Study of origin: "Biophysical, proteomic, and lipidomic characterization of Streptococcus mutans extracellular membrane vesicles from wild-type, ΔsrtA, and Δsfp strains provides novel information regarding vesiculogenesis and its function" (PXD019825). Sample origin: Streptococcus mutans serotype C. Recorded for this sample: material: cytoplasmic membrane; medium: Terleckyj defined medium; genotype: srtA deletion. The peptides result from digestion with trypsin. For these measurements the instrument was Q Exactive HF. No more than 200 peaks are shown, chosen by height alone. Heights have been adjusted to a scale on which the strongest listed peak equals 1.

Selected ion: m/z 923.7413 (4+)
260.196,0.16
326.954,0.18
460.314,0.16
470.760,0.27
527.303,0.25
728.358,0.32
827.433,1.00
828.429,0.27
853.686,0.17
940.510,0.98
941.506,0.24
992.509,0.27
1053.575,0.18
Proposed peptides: {"TPVGEMIVILEGAATNIDQALNDLTHSDLTVTVLK": "toss-up"}
Measured neutral mass: 3690.936 Da
Identified fragments: 260.20 -> y2, 460.31 -> y4, 728.36 -> b7, 827.43 -> b8, 940.51 -> b9, 828.43 -> b8+i, 941.51 -> b9+i